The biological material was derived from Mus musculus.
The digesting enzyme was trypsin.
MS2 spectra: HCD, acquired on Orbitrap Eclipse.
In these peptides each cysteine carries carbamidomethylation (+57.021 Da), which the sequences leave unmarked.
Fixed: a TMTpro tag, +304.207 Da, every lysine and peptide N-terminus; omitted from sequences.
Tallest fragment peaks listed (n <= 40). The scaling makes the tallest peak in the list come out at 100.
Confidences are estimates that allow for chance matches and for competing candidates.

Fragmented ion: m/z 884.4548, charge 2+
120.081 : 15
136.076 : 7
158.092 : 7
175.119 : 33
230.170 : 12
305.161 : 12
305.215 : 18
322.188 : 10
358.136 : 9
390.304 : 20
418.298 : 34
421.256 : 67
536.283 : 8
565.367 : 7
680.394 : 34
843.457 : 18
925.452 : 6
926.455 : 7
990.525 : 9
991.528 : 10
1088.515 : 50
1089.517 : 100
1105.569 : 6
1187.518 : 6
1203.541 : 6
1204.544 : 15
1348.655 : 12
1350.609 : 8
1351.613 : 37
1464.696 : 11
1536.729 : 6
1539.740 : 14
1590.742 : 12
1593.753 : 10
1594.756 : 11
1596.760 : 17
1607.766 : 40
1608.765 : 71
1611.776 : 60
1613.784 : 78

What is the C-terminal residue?
That is arginine (R).

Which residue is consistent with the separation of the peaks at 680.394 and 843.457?
Gap 163.063: tyrosine (Y), residue mass 163.063.

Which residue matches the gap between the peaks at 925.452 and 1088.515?
The distance between the peaks is 163.063, which fits the residue mass of tyrosine (Y), 163.063.

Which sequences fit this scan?
LFDYFNQDVFR
Conf.: 99%
Competing matches: none

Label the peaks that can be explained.
* 175.119 = y1 +R
* 322.188 = y2 +F
* 421.256 = y3 +V
* 536.283 = y4 +D
* 925.452 = y7 +FNQ
* 1088.515 = y8 +Y
* 1203.541 = y9 +D
* 1350.609 = y10 +F
* 418.298 = b1 +L
* 565.367 = b2 +F
* 680.394 = b3 +D
* 843.457 = b4 +Y
* 990.525 = b5 +F
* 158.092 = y1-NH3
* 305.161 = y2-NH3
* 390.304 = a1
* 358.136 = internal-NQD
* 120.081 = immonium F
* 136.076 = immonium Y
* 305.215 = intact tag
* 991.528 = b5 M+1

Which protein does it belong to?
Inositol polyphosphate-5-phosphatase A (Inpp5a, Q7TNC9), residues 285 to 295.

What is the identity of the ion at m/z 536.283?
What appears at m/z 536.283 is y4, namely the last 4 residues (DVFR), charge 1+.